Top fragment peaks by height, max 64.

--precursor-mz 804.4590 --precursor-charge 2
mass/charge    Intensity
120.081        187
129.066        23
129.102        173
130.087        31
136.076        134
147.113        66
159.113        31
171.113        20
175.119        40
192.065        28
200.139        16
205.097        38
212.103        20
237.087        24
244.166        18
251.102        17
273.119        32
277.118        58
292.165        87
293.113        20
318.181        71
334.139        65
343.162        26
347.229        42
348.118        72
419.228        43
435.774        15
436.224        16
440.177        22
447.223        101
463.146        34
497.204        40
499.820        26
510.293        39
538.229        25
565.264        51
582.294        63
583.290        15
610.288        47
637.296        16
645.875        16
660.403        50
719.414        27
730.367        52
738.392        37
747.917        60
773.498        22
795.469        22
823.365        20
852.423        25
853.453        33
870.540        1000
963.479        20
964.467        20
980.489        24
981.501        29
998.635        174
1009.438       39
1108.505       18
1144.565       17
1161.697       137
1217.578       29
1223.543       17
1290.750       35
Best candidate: LGFEYKPISTIALR - 0.99
Monoisotopic mass: 1606.9083 Da; Matched intensity: 67%; Bonds covered: 8 of 13; Species: Segatella baroniae; Order not fixed by the main ion series: P7-I8, S9-L13
Labelled peaks: 120.08 Imm-F, 136.08 Imm-Y, 171.11 b2, 175.12 y1, 205.10 internal-GF, 277.12 internal-FE, 292.17 internal-YK, 293.11 internal-EY, 318.18 b3, 334.14 internal-GFE, 419.23 a4, 435.77 y8++, 447.22 b4, 497.20 internal-GFEY, 499.82 y9++, 582.29 a5, 610.29 b5, 645.88 y11++, 660.40 y6, 719.41 y12++, 747.92 y13++, 870.54 y8, 998.64 y9, 1161.70 y10, 1290.75 y11

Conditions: Sample organism: Segatella baroniae B14. Conditions of this sample: strain: B14; material: cells; medium: M2-B. The proteins underwent trypsin digestion. Which instrument and fragmentation? Q Exactive HF and HCD.